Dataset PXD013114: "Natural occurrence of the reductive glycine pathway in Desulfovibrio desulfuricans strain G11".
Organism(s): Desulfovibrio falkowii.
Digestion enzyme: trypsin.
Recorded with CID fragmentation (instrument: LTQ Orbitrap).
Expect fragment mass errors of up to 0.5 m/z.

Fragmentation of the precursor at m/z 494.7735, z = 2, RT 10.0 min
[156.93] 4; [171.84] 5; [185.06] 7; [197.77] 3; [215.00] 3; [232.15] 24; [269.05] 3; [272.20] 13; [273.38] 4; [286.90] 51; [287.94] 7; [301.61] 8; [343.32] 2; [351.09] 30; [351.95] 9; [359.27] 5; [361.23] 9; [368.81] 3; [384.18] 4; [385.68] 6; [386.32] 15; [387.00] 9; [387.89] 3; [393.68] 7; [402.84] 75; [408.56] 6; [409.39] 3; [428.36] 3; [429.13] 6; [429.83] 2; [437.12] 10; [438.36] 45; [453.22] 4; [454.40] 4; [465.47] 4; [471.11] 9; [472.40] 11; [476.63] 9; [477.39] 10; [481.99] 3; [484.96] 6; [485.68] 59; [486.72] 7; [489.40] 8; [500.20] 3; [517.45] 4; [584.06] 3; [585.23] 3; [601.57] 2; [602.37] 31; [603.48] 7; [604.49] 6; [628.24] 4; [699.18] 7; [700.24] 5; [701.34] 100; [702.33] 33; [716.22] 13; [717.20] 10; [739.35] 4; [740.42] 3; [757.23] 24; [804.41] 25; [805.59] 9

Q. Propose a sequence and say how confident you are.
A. LASDIKEGR
Est. probability: 99%

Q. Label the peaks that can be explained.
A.
232.15,y2
361.23,y3
489.40,y4
602.37,y5
804.41,y7
402.84,y7(2+)
438.36,y8(2+)
185.06,b2
272.20,b3
500.20,b5
739.35,b7-18
485.68,parent-18(2+)
603.48,y5 iso1
805.59,y7 iso1

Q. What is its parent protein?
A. Rubrerythrin family protein (Defa_19030, A0ABQ0E9H8), residues 138 to 146.